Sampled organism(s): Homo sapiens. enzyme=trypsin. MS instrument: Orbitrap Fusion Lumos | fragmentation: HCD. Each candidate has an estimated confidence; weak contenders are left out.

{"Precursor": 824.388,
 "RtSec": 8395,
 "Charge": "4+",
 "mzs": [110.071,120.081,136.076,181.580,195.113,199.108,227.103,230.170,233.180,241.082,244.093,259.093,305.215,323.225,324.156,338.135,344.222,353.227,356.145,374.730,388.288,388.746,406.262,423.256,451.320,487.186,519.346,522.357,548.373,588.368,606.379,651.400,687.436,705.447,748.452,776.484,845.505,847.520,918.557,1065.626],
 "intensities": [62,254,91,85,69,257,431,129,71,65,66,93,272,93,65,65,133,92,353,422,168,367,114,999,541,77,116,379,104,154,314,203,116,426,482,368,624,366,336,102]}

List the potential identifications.
- [+304.2071]-TLSVAAAFNEDEDS[+79.9663]EPEEMPPEAK[+304.2071] (confidence 0.99)

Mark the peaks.
120.081,F immonium
195.113,int PP
199.108,int EP-28
227.103,int EP
241.082,int EE-18
244.093,int NE
259.093,int EE
305.215,intact tag
324.156,int PPE
338.135,int EPE-18
356.145,int EPE
374.730,y4(2+)
406.262,b1
423.256,y5(2+)
451.320,y1
487.186,int PEEM
519.346,b2
522.357,y2
588.368,b3-18
606.379,b3
651.400,y3
687.436,b4-18
705.447,b4
748.452,y4
776.484,b5
845.505,y5
847.520,b6
918.557,b7
1065.626,b8

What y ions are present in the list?
y1, y2, y3, y4 and y5.

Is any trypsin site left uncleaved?
There are none.